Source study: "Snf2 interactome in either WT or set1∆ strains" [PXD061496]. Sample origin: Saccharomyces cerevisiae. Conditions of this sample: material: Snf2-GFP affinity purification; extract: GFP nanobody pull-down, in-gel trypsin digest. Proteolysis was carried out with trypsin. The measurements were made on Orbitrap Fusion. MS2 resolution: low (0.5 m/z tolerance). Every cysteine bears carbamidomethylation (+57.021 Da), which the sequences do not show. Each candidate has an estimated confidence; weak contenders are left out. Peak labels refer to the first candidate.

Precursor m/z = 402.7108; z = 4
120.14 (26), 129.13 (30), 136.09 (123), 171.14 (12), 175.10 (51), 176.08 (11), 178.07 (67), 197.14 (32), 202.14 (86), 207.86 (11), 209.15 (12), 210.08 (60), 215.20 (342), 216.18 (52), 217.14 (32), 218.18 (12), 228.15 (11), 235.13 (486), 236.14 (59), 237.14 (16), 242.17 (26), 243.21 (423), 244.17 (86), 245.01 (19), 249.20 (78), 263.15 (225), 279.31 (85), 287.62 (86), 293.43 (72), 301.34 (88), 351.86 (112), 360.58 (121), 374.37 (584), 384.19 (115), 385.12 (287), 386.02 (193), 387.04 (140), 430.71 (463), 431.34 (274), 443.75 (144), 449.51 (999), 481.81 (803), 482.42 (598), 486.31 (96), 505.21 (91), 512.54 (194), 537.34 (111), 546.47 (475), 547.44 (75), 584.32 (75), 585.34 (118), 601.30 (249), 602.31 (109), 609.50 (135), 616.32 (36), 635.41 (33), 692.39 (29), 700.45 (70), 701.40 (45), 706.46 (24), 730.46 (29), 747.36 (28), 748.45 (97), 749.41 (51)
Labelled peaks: y4^2 249.20, y5 584.32, y6 747.36, y7^2 430.71, y7^3 287.62, y8^2 512.54, y10^2 609.50, y11^3 449.51, b2 263.15, b5 585.34, b6 748.45, y1-H2O 129.13, y2-H2O 243.21, a2 235.13, y6^2 or y9^3 374.37, immonium F 120.14, immonium Y 136.09, b6 M+1 749.41
Peptide: DFKPPYIYSHVNK (almost certain, 99%)
Modifications: none | Formula: C77H110N18O20 | Monoisotopic mass: 1606.8144 Da | Precursor mass error: -0.2 ppm | Intensity explained: 43% | Bonds covered: 7 of 12 | Protein's organism: Saccharomyces cerevisiae | Stretches of unproven order: D1-F2, H10-K13